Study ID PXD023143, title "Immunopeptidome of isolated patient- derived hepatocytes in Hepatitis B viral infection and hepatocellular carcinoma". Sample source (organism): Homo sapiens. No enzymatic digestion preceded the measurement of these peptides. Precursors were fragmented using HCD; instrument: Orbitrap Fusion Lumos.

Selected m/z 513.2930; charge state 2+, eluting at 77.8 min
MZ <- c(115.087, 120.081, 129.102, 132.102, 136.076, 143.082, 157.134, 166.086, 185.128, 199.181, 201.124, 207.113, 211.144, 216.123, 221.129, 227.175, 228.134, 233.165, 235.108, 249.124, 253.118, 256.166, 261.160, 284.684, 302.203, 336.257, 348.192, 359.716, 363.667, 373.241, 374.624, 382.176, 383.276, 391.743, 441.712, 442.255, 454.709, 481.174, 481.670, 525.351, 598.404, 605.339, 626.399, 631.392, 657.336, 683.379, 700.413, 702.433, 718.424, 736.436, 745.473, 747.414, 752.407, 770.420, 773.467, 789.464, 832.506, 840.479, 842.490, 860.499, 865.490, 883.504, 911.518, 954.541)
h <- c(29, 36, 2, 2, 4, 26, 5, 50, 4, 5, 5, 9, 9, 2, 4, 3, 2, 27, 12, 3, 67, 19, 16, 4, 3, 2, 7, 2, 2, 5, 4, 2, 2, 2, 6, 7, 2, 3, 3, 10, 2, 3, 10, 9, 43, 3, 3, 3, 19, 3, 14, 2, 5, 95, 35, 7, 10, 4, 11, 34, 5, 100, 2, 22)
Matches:
1) AALLRTFSF - 0.99
Precursor mass error: +0.9 ppm
Share of listed intensity explained: 79%
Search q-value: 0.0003
Protein's organism: Homo sapiens
Measured neutral mass: 1024.571 Da
Residues the ladder does not order: none
Assigned peaks: y1 at 166.086, y2 at 253.118, y5 at 657.336, y6 at 770.420, y7 at 883.504, y7^2 at 442.255, y8 at 954.541, b2 at 143.082, b3 at 256.166, b5 at 525.351, b6 at 626.399, b7 at 773.467, b8 at 860.499, y2-H2O at 235.108, y3-H2O at 382.176, y6-H2O at 752.407, y7-H2O at 865.490, b8-H2O at 842.490, a2 at 115.087, a6 at 598.404, a7 at 745.473, a8 at 832.506, int AL-CO at 157.134, int AL at 185.128, int LL-CO at 199.181, int TF-CO at 221.129, int LL at 227.175, int TF at 249.124, int LLR at 383.276, imm. F at 120.081